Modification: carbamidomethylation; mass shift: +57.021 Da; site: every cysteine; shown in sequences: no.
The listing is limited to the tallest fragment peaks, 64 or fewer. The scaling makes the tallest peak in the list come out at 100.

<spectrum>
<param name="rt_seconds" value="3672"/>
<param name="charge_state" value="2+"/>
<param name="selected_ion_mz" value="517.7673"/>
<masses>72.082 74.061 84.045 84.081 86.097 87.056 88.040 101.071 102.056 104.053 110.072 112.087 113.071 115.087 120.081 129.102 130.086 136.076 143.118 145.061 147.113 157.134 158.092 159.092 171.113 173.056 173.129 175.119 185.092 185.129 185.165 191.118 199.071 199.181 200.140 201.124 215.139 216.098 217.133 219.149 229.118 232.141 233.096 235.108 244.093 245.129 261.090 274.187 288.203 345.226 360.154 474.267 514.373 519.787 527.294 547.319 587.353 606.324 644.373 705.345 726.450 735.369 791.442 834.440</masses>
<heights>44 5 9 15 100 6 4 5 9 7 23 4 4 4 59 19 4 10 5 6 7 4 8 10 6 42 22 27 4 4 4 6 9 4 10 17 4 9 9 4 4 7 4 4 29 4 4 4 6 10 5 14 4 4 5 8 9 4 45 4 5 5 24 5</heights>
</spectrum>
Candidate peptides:
#1 DGAFGLELGR, probability 0.99
Theoretical neutral mass: 1033.5193 Da
Matched intensity: 55%
Cleavages seen: 8 of 9
Protein: Peptidase MA-like domain-containing protein (MXAN_5875, Q1D011)
Organism: Myxococcus xanthus
Measured neutral mass: 1033.520 Da
Stretches of unproven order: D1-G2
Matched peaks:
- immonium E-H2O, 84.045
- immonium L/I, 86.097
- a1, 88.040
- immonium E, 102.056
- immonium R-NH3, 112.087
- immonium F, 120.081
- int. GL-CO, 143.118
- a2, 145.061
- y1-NH3, 158.092
- int. GL, 171.113
- b2, 173.056
- y1, 175.119
- a3, 216.098
- y2, 232.141
- b3, 244.093
- y3, 345.226
- y4, 474.267
- y5, 587.353
- y6, 644.373
- y7, 791.442

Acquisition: The sample was obtained from Myxococcus xanthus DK 1622. Experimental condition: strain: DK1622 derivative. Digestion: trypsin. The measurements were made on Q Exactive.